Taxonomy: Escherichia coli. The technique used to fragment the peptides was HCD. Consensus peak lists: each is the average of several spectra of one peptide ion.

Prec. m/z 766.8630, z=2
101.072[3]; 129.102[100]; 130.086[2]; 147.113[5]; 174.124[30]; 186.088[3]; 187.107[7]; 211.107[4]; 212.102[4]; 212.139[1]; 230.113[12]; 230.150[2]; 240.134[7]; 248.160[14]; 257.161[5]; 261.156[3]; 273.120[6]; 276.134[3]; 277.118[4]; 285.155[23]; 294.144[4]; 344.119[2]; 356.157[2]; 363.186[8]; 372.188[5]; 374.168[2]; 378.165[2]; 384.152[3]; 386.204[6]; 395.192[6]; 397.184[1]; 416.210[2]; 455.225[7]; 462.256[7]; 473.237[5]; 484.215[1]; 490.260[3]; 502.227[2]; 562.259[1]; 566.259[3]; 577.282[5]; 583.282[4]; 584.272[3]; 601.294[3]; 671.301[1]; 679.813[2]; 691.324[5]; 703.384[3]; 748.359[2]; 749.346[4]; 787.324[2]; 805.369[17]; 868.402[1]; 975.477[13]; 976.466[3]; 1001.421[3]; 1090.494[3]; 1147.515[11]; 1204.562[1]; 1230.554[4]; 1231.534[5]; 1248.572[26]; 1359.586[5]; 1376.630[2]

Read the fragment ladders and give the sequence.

The uncharged mass of the precursor at m/z 766.8630 (2+) is 1531.711 Da.

Series: y; read from: C-terminus; start: water plus a proton (19.018):
y1 147.113: +128.095 = K
y2 248.160: +101.047 = T
y3 363.186: +115.026 = D
y4 462.256: +99.070 = V
y5 577.282: +115.026 = D
y6 691.324: +114.042 = N
y7 805.369: +114.045 = N
y9 975.477: +170.108 = a gap that fits A + V, or G + L/I (order open)
y10 1090.494: +115.017 = D
y11 1147.515: +57.021 = G
y12 1248.572: +101.057 = T
y13 1376.630: +128.058 = Q
Gap between the last y ion and the whole peptide (MH+): 156.09 = a gap that fits R, or G + V (order open)

b ions read from the N-terminal end; the starting point is a proton (1.007):
b2 285.155: +284.148 = a gap that fits Q + R (order open)
b3 386.204: +101.049 = T

Together the steps give [156.09]QTGD[170.108]NNDVDTK, with each open stretch written as its mass.

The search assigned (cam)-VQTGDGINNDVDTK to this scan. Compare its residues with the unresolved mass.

Gap 156.09 -> (cam)-V (156.090)
Gap 170.108 -> GI (170.106)
Whole peptide: calculated 1531.711 Da, measured 1531.711.

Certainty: 0.99
Ion assignments:
- imm. Q, 101.07
- a1, 129.10
- y1-NH3, 130.09
- y1, 147.11
- internal-QT-H2O, 212.10
- internal-QT, 230.11
- y2-H2O, 230.15
- y2, 248.16
- a2, 257.16
- b2, 285.16
- internal-NND, 344.12
- y3, 363.19
- b3, 386.20
- y4, 462.26
- y5, 577.28
- y13-H2O^2, 679.81
- y6, 691.32
- y7, 805.37
- y9, 975.48
- y9 13C, 976.47
- y10, 1090.49
- y11, 1147.52
- y12-H2O, 1230.55
- y12-NH3, 1231.53
- y12, 1248.57
- y13, 1376.63